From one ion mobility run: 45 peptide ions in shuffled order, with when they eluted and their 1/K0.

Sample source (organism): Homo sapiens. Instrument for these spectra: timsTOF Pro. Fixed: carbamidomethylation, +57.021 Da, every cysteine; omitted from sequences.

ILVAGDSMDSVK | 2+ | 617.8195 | 46.0 min | 0.998
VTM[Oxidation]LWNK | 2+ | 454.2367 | 17.3 min | 0.799
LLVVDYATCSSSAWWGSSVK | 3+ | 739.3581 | 85.2 min | 0.966
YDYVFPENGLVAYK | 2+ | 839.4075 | 73.0 min | 1.089
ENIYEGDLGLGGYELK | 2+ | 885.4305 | 72.6 min | 1.092
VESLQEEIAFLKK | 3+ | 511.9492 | 63.3 min | 0.812
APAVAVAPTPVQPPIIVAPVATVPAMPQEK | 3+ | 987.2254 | 91.8 min | 1.109
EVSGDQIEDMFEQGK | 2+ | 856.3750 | 65.0 min | 1.076
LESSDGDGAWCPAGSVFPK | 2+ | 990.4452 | 64.2 min | 1.140
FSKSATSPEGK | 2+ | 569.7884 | 9.3 min | 0.880
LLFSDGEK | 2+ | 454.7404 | 35.8 min | 0.817
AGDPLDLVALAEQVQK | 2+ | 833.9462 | 91.0 min | 1.071
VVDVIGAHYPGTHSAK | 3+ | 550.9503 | 34.2 min | 0.863
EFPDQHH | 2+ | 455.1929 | 12.1 min | 0.788
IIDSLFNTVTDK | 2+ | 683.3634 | 67.2 min | 0.977
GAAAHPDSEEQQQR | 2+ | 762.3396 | 3.9 min | 0.992
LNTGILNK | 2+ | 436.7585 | 34.4 min | 0.782
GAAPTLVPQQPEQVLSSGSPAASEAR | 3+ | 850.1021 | 64.1 min | 0.997
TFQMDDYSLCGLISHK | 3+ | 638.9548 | 72.8 min | 0.902
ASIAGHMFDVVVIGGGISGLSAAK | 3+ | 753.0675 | 86.8 min | 0.902
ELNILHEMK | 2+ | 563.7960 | 46.4 min | 0.923
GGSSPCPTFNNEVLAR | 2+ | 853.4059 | 48.8 min | 1.064
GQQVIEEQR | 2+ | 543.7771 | 19.5 min | 0.857
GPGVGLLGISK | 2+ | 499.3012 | 54.6 min | 0.842
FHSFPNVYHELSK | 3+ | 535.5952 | 45.4 min | 0.847
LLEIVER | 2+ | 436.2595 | 47.2 min | 0.791
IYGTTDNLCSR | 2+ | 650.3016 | 33.6 min | 0.961
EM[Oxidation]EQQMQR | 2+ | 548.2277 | 4.0 min | 0.870
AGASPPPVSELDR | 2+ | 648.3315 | 40.6 min | 0.937
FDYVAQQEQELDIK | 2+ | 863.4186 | 60.4 min | 1.107
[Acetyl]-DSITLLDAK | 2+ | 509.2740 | 53.6 min | 0.840
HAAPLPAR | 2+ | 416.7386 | 13.7 min | 0.800
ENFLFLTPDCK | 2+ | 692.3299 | 72.6 min | 0.971
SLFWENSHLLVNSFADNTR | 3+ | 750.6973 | 80.5 min | 0.917
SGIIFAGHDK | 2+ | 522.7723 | 28.6 min | 0.881
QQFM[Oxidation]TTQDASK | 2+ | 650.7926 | 18.6 min | 0.950
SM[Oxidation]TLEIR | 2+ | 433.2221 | 29.0 min | 0.805
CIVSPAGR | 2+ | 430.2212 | 24.2 min | 0.767
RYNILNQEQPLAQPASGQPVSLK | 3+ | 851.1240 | 58.4 min | 0.977
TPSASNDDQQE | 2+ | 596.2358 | 15.5 min | 0.870
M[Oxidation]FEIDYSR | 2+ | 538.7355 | 44.1 min | 0.884
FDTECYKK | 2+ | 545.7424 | 19.3 min | 0.860
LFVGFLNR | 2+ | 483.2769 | 66.7 min | 0.834
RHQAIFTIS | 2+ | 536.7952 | 17.3 min | 0.870
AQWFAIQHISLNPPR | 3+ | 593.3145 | 71.3 min | 0.857